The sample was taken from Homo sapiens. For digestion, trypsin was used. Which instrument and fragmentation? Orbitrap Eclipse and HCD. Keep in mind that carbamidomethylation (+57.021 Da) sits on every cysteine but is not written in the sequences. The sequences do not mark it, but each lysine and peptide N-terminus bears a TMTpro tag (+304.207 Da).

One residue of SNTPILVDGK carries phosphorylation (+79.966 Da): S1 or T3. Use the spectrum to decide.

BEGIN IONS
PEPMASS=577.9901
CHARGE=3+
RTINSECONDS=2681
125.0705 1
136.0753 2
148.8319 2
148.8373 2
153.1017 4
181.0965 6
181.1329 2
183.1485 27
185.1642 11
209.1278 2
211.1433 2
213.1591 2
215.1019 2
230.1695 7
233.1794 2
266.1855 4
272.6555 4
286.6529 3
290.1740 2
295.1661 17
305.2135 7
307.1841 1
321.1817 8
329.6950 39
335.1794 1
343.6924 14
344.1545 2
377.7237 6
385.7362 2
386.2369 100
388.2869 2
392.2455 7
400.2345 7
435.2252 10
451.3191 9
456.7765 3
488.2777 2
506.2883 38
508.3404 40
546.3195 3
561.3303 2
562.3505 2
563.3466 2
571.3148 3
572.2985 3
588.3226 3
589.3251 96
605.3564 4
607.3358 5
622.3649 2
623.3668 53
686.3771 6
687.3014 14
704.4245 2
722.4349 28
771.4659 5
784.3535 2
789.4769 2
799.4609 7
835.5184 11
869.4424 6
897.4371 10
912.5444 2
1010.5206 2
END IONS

The site is T3, that is, SNT[+79.9663]PILVDGK. Checked against b1 at 392.2455 and b2 at 506.2883: T3 fits, no fit for S1.

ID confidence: confident, 99%
Matched peaks: 451.3191: y1 +K; 508.3404: y2 +G; 623.3668: y3 +D; 722.4349: y4 +V; 835.5184: y5 +L; 392.2455: b1 +S; 506.2883: b2 +N; 687.3014: b3 +T[+79.9663]; 784.3535: b4 +P; 897.4371: b5 +I; 1010.5206: b6 +L; 605.3564: y3-H2O; 704.4245: y4-H2O; 488.2777: b2-H2O; 589.3251: b3-H3PO4; 686.3771: b4-H3PO4; 799.4609: b5-H3PO4; 912.5444: b6-H3PO4; 869.4424: a5; 183.1485: PI-CO internal; 185.1642: LV-CO internal; 211.1433: PI internal; 213.1591: LV internal; 215.1019: VD internal; 305.2135: intact tag